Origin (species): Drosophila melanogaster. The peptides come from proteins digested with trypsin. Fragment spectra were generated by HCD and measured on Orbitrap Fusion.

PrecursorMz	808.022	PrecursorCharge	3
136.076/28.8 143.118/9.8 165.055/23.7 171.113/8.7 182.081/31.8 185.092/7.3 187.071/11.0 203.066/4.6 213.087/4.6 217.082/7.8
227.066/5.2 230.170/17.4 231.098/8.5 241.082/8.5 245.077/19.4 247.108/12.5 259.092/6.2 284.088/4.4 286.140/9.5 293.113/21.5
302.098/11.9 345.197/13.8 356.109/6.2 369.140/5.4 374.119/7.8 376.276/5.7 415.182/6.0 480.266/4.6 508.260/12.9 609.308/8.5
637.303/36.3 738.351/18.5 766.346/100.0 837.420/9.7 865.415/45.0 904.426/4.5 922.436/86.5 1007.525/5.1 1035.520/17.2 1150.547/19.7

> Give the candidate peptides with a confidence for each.
(+229.16)-DYEEVGIDSTTELGEDEEY, very strong, 99%

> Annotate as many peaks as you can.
{"136.076": "Y immonium", "143.118": "internal GI-CO", "171.113": "internal GI", "182.081": "y1+", "187.071": "internal GE", "203.066": "internal DS", "213.087": "internal TE-H2O", "217.082": "internal ED-CO", "227.066": "internal ED-H2O", "230.170": "cleaved tag", "231.098": "internal TE", "241.082": "internal EE-H2O", "245.077": "internal ED", "259.092": "internal EE", "284.088": "internal GED-H2O", "286.140": "internal EVG", "293.113": "y2-H2O+", "302.098": "internal GED", "345.197": "b1+", "356.109": "internal EDE-H2O", "374.119": "internal EDE", "415.182": "internal EEVG", "480.266": "a2+", "508.260": "b2+", "609.308": "a3+", "637.303": "b3+", "738.351": "a4+", "766.346": "b4+", "837.420": "a5+", "865.415": "b5+", "904.426": "b6-H2O+", "922.436": "b6+", "1007.525": "a7+", "1035.520": "b7+", "1150.547": "b8+"}